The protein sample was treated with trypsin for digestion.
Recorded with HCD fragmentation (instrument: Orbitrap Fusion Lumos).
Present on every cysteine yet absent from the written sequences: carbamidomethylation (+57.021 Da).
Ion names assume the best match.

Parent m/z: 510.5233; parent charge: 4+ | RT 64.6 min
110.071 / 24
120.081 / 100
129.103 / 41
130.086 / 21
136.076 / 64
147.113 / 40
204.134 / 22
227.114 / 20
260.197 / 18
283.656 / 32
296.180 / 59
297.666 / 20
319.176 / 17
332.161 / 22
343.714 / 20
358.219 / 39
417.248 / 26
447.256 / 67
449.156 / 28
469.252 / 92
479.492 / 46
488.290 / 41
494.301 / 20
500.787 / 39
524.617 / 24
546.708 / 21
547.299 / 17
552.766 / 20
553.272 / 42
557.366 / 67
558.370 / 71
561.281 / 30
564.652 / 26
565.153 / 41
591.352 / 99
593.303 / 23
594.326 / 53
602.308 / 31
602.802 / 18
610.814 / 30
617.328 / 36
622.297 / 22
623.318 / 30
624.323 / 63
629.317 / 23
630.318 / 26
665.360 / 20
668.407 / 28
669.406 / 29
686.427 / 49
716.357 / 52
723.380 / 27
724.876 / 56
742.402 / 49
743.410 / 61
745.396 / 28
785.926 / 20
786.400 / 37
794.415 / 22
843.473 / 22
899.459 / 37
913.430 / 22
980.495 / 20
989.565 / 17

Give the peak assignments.
immonium H	110.07
immonium F	120.08
y1-H2O	129.10
y1-NH3	130.09
immonium Y	136.08
y1	147.11
b2-NH3	227.11
y2	260.20
b5 2+	283.66
y5 2+	296.18
b6 2+	319.18
internal-PAY	332.16
b4	469.25
y4	494.30
b10-NH3 2+	552.77
b10 2+	561.28
y5	591.35
b11-NH3 2+	602.31
b11 2+	610.81
b13-NH3 2+	716.36
b13 2+	724.88
y14 2+	785.93
y9	989.57

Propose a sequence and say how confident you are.
  SRPQPAEFHAVLDPAYIK, 99%

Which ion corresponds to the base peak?
That peak, m/z 120.081, is immonium F: the immonium ion of phenylalanine.

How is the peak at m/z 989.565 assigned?
The ion y9 accounts for m/z 989.565: the last 9 residues (AVLDPAYIK), charge 1+.

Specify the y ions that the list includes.
y1, y2, y4, y5, y9 and y14.

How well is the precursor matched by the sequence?
Theory gives m/z 510.5232; the error is then +0.2 ppm.